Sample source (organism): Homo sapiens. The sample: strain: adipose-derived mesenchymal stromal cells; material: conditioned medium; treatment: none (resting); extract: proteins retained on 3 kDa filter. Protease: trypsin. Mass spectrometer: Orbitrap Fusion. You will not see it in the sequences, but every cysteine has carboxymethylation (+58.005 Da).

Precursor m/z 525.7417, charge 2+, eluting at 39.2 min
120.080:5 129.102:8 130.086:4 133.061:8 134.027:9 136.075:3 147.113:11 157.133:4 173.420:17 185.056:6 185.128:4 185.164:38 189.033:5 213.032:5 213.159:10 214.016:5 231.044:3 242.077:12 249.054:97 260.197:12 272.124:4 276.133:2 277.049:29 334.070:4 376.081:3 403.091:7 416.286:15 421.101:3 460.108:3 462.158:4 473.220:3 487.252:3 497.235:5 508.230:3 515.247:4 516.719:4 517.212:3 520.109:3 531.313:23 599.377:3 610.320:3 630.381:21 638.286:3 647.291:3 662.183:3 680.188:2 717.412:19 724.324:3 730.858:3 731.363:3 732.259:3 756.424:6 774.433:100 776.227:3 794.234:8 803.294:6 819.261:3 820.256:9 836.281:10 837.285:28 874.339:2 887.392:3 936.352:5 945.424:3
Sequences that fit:
  DCGSVDGVIK - very high, 99%
Modifications: only the fixed ones | Chemical formula: C42H71N11O18S | Calculated monoisotopic mass: 1049.4699 Da | Explained intensity: 64% | Cleavages seen: 7 of 9 | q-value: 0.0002 | Protein match: NPC intracellular cholesterol transporter 2 (NPC2, P61916) | Precursor neutral mass: 1049.469 Da
Assigned peaks:
120.080 5 ?
129.102 8 y1-H2O
130.086 4 y1-NH3
133.061 8 ?
134.027 9 ?
136.075 3 ?
147.113 11 y1
157.133 4 ?
173.420 17 ?
185.056 6 ?
185.128 4 ?
185.164 38 VI-CO internal
189.033 5 ?
213.032 5 ?
213.159 10 VI internal
214.016 5 ?
231.044 3 ?
242.077 12 ?
249.054 97 a2
260.197 12 y2
272.124 4 VDG internal
276.133 2 ?
277.049 29 b2
334.070 4 b3
376.081 3 ?
403.091 7 b4-H2O
416.286 15 y4
421.101 3 b4
460.108 3 ?
462.158 4 ?
473.220 3 ?
487.252 3 ?
497.235 5 ?
508.230 3 ?
515.247 4 ?
516.719 4 ?
517.212 3 ?
520.109 3 ?
531.313 23 y5
599.377 3 ?
610.320 3 ?
630.381 21 y6
638.286 3 ?
647.291 3 ?
662.183 3 ?
680.188 2 ?
717.412 19 y7
724.324 3 ?
730.858 3 ?
731.363 3 ?
732.259 3 ?
756.424 6 y8-H2O
774.433 100 y8
776.227 3 ?
794.234 8 ?
803.294 6 ?
819.261 3 ?
820.256 9 ?
836.281 10 ?
837.285 28 ?
874.339 2 ?
887.392 3 ?
936.352 5 ?
945.424 3 ?